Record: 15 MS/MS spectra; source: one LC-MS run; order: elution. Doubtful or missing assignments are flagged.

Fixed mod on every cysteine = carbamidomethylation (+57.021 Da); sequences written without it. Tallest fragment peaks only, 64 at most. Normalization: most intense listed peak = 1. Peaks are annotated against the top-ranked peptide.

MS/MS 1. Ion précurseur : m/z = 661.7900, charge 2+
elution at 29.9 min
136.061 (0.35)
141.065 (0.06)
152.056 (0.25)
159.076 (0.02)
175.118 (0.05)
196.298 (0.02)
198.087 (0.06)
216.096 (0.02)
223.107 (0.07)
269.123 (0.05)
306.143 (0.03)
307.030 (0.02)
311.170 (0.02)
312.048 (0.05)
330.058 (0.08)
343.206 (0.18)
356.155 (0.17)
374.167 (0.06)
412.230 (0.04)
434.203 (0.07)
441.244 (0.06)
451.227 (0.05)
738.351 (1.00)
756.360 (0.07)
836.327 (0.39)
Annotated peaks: 141.065 [b(2)-H2O], 159.076 [b(2)], 175.118 [y(1)], 198.087 [int. QS-H2O], 216.096 [int. QS], 269.123 [b(3)-H2O], 343.206 [y(3)], 356.155 [b(4)-H2O], 374.167 [b(4)], 412.230 [y(4)-H3PO4], 738.351 [y(7)-H3PO4], 836.327 [y(7)]
Candidate: GTQSIPNDS[Phospho]PAR
Match confidence: 99%
Backbone bonds with an ion: 5 of 11; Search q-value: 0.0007; From protein: Coordinator of PRMT5 and differentiation stimulator (COPRS, Q9NQ92); Location: 58-69; Precursor neutral mass: 1321.565 Da; Order not shown by the fragments: G1-T2, Q3-S4, P6-S9, P10-A11

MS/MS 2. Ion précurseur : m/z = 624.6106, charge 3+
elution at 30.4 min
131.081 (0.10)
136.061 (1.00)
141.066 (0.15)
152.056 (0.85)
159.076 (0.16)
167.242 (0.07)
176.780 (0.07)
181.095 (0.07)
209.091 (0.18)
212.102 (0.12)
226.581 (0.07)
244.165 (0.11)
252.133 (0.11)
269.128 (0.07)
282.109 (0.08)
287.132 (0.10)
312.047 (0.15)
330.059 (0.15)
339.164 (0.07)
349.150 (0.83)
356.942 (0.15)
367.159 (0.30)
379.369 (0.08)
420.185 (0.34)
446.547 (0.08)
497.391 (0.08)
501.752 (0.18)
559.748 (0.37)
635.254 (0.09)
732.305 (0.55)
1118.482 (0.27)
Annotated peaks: 131.081 [int. AS-CO], 141.066 [int. AS-H2O], 159.076 [int. AS], 181.095 [a(2)], 209.091 [b(2)], 244.165 [y(2)], 252.133 [a(3)], 287.132 [int. SAQ], 339.164 [a(4)], 349.150 [b(4)-H2O], 367.159 [b(4)], 420.185 [b(5)-H2O], 559.748 [y(10)²⁺], 635.254 [y(5)], 732.305 [y(6)], 1118.482 [y(10)]
Candidate: [Gln->pyro-Glu]-QPASAQSTPSTTPHSS[Phospho]PK
Match confidence: 70%
Alternatives: [Gln->pyro-Glu]-QPASAQSTPSTTPHS[Phospho]SPK (prob. 20%)
From protein: Putative monooxygenase p33MONOX (KIAA1191, Q96A73); Location: 168-185; Precursor neutral mass: 1870.810 Da

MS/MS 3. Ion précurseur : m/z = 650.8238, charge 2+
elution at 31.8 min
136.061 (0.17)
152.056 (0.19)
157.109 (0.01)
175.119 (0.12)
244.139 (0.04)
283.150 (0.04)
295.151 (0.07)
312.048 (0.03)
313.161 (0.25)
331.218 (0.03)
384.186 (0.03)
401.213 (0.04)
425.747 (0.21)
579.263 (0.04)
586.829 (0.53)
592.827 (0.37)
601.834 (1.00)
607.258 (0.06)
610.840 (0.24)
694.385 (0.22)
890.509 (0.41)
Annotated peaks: 157.109 [y(1)-H2O], 175.119 [y(1)], 244.139 [b(2)], 313.161 [b(3)-H3PO4], 384.186 [y(3)-NH3], 401.213 [y(3)], 579.263 [a(5)], 601.834 [parent-H3PO4²⁺], 607.258 [b(5)], 694.385 [y(6)], 890.509 [y(8)]
Candidate: RSS[Phospho]PVPPVPER
Match confidence: 98%
Backbone bonds with an ion: 5 of 10; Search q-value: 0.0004; From protein: Protein FAM83H (FAM83H, Q6ZRV2); Location: 923-933; Precursor neutral mass: 1299.633 Da; Order not shown by the fragments: R1-S2, P4-V5, P6-V8, P9-E10

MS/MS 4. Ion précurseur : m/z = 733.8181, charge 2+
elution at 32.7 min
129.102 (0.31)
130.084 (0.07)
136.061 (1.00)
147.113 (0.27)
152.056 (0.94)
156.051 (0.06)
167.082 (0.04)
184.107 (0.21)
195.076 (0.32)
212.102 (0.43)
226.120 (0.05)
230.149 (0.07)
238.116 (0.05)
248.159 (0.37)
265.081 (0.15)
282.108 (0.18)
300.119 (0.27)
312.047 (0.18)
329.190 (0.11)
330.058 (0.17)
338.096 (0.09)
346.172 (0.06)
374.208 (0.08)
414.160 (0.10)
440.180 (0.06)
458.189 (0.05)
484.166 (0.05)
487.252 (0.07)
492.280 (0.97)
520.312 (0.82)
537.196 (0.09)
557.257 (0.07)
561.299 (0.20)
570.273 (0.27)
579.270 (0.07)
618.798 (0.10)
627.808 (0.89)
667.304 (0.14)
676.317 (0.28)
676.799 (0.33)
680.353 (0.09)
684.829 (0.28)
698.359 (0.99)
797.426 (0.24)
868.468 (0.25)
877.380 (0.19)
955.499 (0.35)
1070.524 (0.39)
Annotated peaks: 129.102 [y(1)-H2O], 130.084 [y(1)-NH3], 147.113 [y(1)], 184.107 [a(2)], 195.076 [b(2)-NH3], 212.102 [b(2)], 230.149 [y(2)-H2O], 248.159 [y(2)], 282.108 [b(3)-NH3], 300.119 [int. PSD], 346.172 [int. PFT], 414.160 [b(4)], 458.189 [int. PSDSA], 484.166 [b(5)-NH3], 492.280 [y(4)], 557.257 [int. PSDSAV], 561.299 [y(5)-H3PO4], 627.808 [y(12)-H3PO4²⁺], 676.799 [y(12)²⁺], 684.829 [parent-H3PO4²⁺], 698.359 [y(6)-H3PO4], 797.426 [y(7)-H3PO4], 868.468 [y(8)-H3PO4], 877.380 [b(9)-H3PO4], 955.499 [y(9)-H3PO4], 1070.524 [y(10)-H3PO4]
Candidate: NPSDSAVHS[Phospho]PFTK
Match confidence: 99%
Backbone bonds with an ion: 6 of 12; From protein: Ubiquitin-associated protein 2-like (UBAP2L, Q14157); Location: 408-420; Precursor neutral mass: 1465.622 Da; Order not shown by the fragments: S3-D4, S5-S9, P10-F11

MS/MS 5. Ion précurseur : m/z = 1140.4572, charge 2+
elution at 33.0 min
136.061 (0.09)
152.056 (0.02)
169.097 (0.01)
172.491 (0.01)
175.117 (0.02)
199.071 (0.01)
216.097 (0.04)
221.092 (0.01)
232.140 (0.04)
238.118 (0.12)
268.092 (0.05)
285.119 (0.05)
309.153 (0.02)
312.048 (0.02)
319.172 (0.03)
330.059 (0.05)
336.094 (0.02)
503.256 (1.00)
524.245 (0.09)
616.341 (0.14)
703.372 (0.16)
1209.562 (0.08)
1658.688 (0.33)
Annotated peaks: 169.097 [int. PA], 175.117 [y(1)], 199.071 [b(2)-NH3], 216.097 [b(2)], 232.140 [y(2)], 285.119 [b(3)-H3PO4], 319.172 [y(3)], 336.094 [int. S[Phospho]PA], 503.256 [y(5)], 524.245 [b(6)-H3PO4], 616.341 [y(6)], 703.372 [y(7)], 1209.562 [y(13)], 1658.688 [y(17)]
Candidate: SQS[Phospho]PAASDCSSSSSSASLPSSGR
Match confidence: 90%
Backbone bonds with an ion: 9 of 22; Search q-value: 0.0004; From protein: BAG family molecular chaperone regulator 3 (BAG3, O95817); Location: 171-193; Precursor neutral mass: 2278.900 Da; Order not shown by the fragments: S1-Q2, S3-A6, S7-S10, S11-A16, P19-S20

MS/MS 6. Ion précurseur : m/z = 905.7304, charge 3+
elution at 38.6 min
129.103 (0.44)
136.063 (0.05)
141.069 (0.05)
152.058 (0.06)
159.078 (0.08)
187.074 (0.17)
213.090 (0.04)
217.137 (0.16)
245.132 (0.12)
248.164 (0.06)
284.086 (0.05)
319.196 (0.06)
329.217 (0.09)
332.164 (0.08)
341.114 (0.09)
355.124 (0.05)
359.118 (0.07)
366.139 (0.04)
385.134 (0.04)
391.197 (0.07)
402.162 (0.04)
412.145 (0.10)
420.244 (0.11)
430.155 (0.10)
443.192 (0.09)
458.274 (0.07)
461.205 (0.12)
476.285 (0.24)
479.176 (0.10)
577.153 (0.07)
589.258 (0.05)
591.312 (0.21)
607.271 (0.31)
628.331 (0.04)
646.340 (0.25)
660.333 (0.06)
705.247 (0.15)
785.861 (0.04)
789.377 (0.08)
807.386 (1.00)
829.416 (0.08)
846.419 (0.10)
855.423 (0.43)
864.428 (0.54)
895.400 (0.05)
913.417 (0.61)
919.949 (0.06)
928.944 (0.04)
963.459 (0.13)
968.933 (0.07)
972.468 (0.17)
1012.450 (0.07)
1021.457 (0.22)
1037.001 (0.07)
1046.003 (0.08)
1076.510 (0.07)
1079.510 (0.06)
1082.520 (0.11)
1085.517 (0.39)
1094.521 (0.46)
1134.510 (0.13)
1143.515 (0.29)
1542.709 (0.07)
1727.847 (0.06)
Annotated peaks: 129.103 [y(1)-H2O], 159.078 [a(2)], 187.074 [b(2)], 248.164 [y(2)], 319.196 [y(3)], 341.114 [b(4)-H2O], 359.118 [b(4)], 402.162 [a(5)], 412.145 [b(5)-H2O], 420.244 [y(4)], 430.155 [b(5)], 461.205 [int. PFSE], 628.331 [y(6)-H2O], 646.340 [y(6)], 785.861 [y(14)²⁺], 864.428 [y(17)-H3PO4²⁺], 913.417 [y(17)²⁺], 928.944 [y(18)-H3PO4²⁺], 968.933 [y(18)-H2O²⁺], 972.468 [y(19)-H3PO4²⁺], 1012.450 [y(19)-H2O²⁺], 1021.457 [y(19)²⁺], 1046.003 [y(20)-H3PO4²⁺], 1094.521 [y(21)-H3PO4²⁺], 1134.510 [y(21)-H2O²⁺], 1143.515 [y(21)²⁺], 1727.847 [y(17)-H3PO4]
Candidate: GEGDAPFSEPGTTSTQRPSS[Phospho]PETATK
Match confidence: 65%
Alternatives: GEGDAPFSEPGTTSTQRPS[Phospho]SPETATK (prob. 15%); something else (prob. 20%)
Precursor neutral mass: 2714.169 Da

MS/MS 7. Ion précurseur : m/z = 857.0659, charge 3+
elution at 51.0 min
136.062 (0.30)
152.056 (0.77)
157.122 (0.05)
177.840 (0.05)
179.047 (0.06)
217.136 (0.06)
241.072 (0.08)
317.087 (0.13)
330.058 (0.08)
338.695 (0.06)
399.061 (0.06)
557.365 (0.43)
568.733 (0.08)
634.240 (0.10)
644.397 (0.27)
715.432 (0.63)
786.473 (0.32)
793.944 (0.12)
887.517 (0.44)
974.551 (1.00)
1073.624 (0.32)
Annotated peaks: 557.365 [y(5)], 644.397 [y(6)], 715.432 [y(7)], 786.473 [y(8)], 887.517 [y(9)], 974.551 [y(10)], 1073.624 [y(11)]
Candidate: SSSSSSQPEHS[Phospho]AMLVSTAASPSLIK
Match confidence: 15%
Alternatives: SSSSSS[Phospho]QPEHSAMLVSTAASPSLIK (prob. 15%); S[Phospho]SSSSSQPEHSAMLVSTAASPSLIK (prob. 10%); SSSSS[Phospho]SQPEHSAMLVSTAASPSLIK (prob. 10%); something else (prob. 50%)
Precursor neutral mass: 2568.176 Da

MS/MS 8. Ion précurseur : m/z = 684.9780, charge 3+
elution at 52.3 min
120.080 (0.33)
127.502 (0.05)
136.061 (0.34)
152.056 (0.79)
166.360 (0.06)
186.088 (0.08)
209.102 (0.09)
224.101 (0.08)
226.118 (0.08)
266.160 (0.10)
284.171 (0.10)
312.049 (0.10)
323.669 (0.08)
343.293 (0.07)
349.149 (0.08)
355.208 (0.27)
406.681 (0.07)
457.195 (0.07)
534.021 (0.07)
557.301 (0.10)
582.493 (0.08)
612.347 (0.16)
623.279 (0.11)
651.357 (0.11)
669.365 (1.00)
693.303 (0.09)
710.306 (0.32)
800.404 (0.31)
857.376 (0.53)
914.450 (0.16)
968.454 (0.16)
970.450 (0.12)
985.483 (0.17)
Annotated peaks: 120.080 [F immonium], 186.088 [int. AN], 209.102 [int. AH], 266.160 [y(2)-H2O], 284.171 [y(2)], 349.149 [int. NSF], 355.208 [y(3)], 612.347 [y(6)], 623.279 [b(7)-H3PO4], 651.357 [y(7)-H2O], 669.365 [y(7)], 710.306 [b(8)-H3PO4], 800.404 [y(8)], 857.376 [b(9)-H3PO4], 914.450 [y(9)], 968.454 [y(10)-NH3], 970.450 [b(10)-H3PO4], 985.483 [y(10)]
Candidate: S[Phospho]PTGPSNSFLANMGGTVAHK
Match confidence: 65%
Alternatives: SPTGPS[Phospho]NSFLANMGGTVAHK (prob. 10%); SPTGPSNS[Phospho]FLANMGGTVAHK (prob. 10%); SPT[Phospho]GPSNSFLANMGGTVAHK (prob. 10%)
From protein: Splicing factor 45 (RBM17, Q96I25); Location: 222-241; Precursor neutral mass: 2051.912 Da

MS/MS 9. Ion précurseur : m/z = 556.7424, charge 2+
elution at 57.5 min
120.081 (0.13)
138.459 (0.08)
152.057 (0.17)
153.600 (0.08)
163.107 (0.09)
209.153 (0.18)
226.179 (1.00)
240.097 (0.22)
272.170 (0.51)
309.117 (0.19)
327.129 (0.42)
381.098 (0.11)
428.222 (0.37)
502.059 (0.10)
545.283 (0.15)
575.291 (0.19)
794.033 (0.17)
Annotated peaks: 120.081 [F immonium], 240.097 [b(2)], 272.170 [y(2)], 309.117 [b(3)-H2O], 327.129 [b(3)], 428.222 [y(4)-H3PO4], 575.291 [y(5)-H3PO4]
Candidate: [Gln->pyro-Glu]-QQSLFSS[Phospho]PR
Match confidence: 85%
Alternatives: [Gln->pyro-Glu]-QQSLFS[Phospho]SPR (prob. 15%)
Backbone bonds with an ion: 3 of 8; From protein: Kinesin-like protein KIF24 (KIF24, Q5T7B8); Location: 873-881; Precursor neutral mass: 1111.470 Da; Order not shown by the fragments: Q1-Q2, L4-S7, P8-R9

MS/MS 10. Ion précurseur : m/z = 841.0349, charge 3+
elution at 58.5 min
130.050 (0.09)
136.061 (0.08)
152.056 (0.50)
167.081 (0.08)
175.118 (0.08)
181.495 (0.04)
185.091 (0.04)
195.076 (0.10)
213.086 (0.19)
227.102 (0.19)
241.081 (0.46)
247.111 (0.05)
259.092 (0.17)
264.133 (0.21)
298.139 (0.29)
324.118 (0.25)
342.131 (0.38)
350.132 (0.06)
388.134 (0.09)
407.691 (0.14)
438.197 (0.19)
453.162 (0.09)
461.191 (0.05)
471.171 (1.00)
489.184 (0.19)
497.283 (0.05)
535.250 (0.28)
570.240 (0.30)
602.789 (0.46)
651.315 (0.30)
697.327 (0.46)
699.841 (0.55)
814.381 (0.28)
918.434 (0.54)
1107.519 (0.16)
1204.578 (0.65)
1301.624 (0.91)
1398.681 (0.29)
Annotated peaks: 130.050 [b(1)], 175.118 [y(1)], 227.102 [int. PE], 241.081 [b(2)-H2O], 259.092 [b(2)], 298.139 [int. PEA], 388.134 [b(3)], 471.171 [b(4)-H2O], 489.184 [b(4)], 570.240 [b(5)-H2O], 602.789 [y(10)²⁺], 651.315 [y(11)²⁺], 697.327 [y(5)], 699.841 [y(12)²⁺], 918.434 [y(17)-H3PO4²⁺], 1107.519 [y(9)], 1204.578 [y(10)], 1301.624 [y(11)], 1398.681 [y(12)]
Candidate: [Acetyl]-SEETVPEAAS[Phospho]PPPPQGQPYFDR
Match confidence: 99%
Backbone bonds with an ion: 10 of 21; From protein: Beta-adducin (ADD2, P35612); Location: 2-23; Precursor neutral mass: 2520.083 Da; Order not shown by the fragments: V5-S10, P14-Q17, P18-D21

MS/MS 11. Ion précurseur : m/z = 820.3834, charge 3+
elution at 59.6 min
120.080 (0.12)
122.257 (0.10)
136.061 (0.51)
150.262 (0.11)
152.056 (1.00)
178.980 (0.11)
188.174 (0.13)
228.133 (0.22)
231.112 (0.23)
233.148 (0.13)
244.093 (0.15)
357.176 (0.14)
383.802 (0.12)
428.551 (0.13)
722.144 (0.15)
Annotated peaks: 228.133 [b(2)], 233.148 [y(2)], 357.176 [b(3)]
Candidate: LNEAQPSTIATSM[Oxidation]RDS[Phospho]LIDSLT
Match confidence: 15%
Alternatives: LNEAQPSTIATS[Phospho]M[Oxidation]RDSLIDSLT (prob. 10%); LNEAQPS[Phospho]TIATSM[Oxidation]RDSLIDSLT (prob. 10%); LNEAQPSTIAT[Phospho]SM[Oxidation]RDSLIDSLT (prob. 5%); something else (prob. 60%)
Precursor neutral mass: 2458.128 Da

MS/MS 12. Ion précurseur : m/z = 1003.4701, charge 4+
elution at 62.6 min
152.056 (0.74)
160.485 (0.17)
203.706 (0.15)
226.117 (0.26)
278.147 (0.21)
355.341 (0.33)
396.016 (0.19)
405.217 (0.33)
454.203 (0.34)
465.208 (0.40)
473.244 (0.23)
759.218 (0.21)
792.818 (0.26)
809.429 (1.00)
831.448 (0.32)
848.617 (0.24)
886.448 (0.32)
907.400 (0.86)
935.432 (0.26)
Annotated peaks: 226.117 [int. QP], 405.217 [y(9)-H3PO4²⁺], 454.203 [y(9)²⁺], 465.208 [b(4)], 473.244 [y(5)], 809.429 [y(9)-H3PO4], 831.448 [b(7)], 886.448 [y(18)-H3PO4²⁺], 907.400 [y(9)], 935.432 [y(18)²⁺]
Candidate: [Gln->pyro-Glu]-QQPQLPRPPTTGGSEGAGAAPCPPNPANSWVPGLS[Phospho]PGGSR
Match confidence: 60%
Alternatives: something else (prob. 40%)
Precursor neutral mass: 4009.851 Da

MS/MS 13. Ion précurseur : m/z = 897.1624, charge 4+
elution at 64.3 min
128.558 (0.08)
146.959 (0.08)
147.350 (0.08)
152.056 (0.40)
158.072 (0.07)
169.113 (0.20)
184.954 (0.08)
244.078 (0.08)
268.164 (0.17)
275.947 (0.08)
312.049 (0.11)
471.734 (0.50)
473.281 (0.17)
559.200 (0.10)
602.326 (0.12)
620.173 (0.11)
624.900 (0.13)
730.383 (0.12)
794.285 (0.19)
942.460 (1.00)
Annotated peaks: 268.164 [int. PAV], 471.734 [y(8)²⁺], 473.281 [y(4)], 602.326 [y(5)], 730.383 [y(6)], 942.460 [y(8)]
Candidate: GPS[Phospho]PLVTMTPAVPAVTPVDEESSDGEPDQEAVQR
Match confidence: 30%
Alternatives: GPSPLVTMT[Phospho]PAVPAVTPVDEESSDGEPDQEAVQR (prob. 15%); GPSPLVTMTPAVPAVT[Phospho]PVDEESSDGEPDQEAVQR (prob. 5%); something else (prob. 50%)
Precursor neutral mass: 3584.620 Da

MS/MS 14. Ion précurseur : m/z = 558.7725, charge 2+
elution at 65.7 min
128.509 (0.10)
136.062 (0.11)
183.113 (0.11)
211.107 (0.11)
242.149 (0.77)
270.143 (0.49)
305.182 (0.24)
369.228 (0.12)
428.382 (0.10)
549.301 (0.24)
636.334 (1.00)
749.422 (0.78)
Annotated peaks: 270.143 [b(3)-H3PO4], 305.182 [y(3)], 549.301 [y(5)], 636.334 [y(6)], 749.422 [y(7)]
Candidate: S[Phospho]SLLSLMTGK
Match confidence: 45%
Alternatives: SS[Phospho]LLSLMTGK (prob. 45%)
From protein: Rab11 family-interacting protein 1 (RAB11FIP1, Q6WKZ4); Location: 434-443; Precursor neutral mass: 1115.530 Da

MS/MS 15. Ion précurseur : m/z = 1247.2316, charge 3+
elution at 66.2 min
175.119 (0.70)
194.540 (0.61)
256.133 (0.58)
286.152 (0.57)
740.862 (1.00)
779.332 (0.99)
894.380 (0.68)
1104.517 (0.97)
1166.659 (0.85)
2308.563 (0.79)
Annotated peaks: 175.119 [y(1)], 286.152 [y(2)-H2O], 740.862 [y(13)-H3PO4²⁺], 779.332 [y(6)], 894.380 [y(7)], 1104.517 [y(9)], 1166.659 [b(11)]
Candidate: LAALKDEPQTVPDVPSFGES[Phospho]PPLS[Phospho]PIDMDTQER
Match confidence: 40%
Alternatives: LAALKDEPQTVPDVPS[Phospho]FGESPPLS[Phospho]PIDMDTQER (prob. 15%); something else (prob. 45%)
Precursor neutral mass: 3738.673 Da

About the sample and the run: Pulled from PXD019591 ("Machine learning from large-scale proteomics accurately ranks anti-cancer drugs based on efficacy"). The sample originates from Homo sapiens. Sample details: material: cancer cell line. Digestion was done with trypsin. Spectra were acquired on Q Exactive Plus.